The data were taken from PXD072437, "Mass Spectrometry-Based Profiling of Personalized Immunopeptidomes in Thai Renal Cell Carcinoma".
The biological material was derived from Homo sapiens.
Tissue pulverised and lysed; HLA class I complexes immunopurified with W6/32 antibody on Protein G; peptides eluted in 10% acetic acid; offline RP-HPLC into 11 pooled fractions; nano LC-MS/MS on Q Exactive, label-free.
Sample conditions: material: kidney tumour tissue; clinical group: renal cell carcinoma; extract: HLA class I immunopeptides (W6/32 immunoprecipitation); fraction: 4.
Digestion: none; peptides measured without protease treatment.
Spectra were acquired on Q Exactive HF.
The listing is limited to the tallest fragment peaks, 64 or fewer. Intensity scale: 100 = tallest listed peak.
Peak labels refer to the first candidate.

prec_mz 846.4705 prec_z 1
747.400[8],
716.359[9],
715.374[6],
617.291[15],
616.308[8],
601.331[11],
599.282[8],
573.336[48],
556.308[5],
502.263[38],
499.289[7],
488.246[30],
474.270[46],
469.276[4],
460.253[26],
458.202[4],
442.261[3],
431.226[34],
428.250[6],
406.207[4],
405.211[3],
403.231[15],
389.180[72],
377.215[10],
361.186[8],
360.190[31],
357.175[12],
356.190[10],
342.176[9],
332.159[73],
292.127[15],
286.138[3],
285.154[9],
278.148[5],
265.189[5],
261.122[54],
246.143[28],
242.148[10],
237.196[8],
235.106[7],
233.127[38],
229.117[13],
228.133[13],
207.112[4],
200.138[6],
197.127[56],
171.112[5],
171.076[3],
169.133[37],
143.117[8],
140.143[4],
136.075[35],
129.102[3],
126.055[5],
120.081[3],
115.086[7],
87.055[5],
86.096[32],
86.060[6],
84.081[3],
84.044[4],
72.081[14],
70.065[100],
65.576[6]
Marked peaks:
70.065	P immonium
72.081	V immonium
86.096	L/I immonium
87.055	N immonium
136.075	Y immonium
169.133	a2
197.127	b2
228.133	y2-H2O
242.148	internal-AGI
246.143	y2
285.154	internal-GIN
292.127	internal-YAG
332.159	internal-PYA
356.190	internal-AGIN
360.190	b3
389.180	internal-PYAG
403.231	a4
405.211	internal-YAGI
431.226	b4
460.253	a5
488.246	b5
502.263	internal-PYAGI
573.336	a6
601.331	b6
616.308	internal-PYAGIN
715.374	b7
747.400	y7
Interpretation: VPYAGINI (0.99)
Mods: none | Elemental formula: C40H63N9O11 | Monoisotopic mass: 845.4647 Da | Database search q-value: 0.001 | Taxon: Homo sapiens | Stretches of unproven order: none